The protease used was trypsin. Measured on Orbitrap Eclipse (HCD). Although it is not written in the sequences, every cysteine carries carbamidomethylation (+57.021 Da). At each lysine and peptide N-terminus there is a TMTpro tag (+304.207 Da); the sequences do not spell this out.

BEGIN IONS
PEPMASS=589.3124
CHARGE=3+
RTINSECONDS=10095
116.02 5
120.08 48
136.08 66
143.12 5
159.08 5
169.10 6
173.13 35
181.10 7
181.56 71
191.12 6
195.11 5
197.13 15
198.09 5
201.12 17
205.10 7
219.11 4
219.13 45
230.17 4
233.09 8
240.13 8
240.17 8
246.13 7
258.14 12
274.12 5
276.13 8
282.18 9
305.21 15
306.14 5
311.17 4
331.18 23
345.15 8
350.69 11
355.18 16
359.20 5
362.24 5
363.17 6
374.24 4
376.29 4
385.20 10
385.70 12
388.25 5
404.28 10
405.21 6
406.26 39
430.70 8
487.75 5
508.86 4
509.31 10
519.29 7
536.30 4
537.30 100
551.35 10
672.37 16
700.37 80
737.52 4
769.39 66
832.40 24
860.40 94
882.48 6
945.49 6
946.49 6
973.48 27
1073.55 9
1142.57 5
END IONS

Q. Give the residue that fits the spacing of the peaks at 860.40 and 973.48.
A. The gap is 113.08, which matches leucine or isoleucine (L/I), residue mass 113.08.

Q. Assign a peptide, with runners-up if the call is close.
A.
1. TMYCIVSAFGLSI [very high]

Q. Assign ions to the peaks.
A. 120.08 (immonium F) | 136.08 (immonium Y) | 159.08 (int SA) | 191.12 (int AF-CO) | 201.12 (y2-H2O) | 205.10 (int FG) | 219.11 (int AF) | 219.13 (y2) | 240.13 (int VSA-H2O) | 246.13 (int CI-CO) | 258.14 (int VSA) | 274.12 (int CI) | 276.13 (int AFG) | 305.21 (whole tag) | 306.14 (int SAF) | 363.17 (int SAFG) | 405.21 (int VSAF) | 406.26 (b1) | 509.31 (a2) | 519.29 (b2-H2O) | 537.30 (b2) | 672.37 (a3) | 700.37 (b3) | 832.40 (a4) | 860.40 (b4) | 945.49 (a5) | 946.49 (a5 M+1) | 973.48 (b5)

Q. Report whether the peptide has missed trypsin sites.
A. None present.

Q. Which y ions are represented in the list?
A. y2.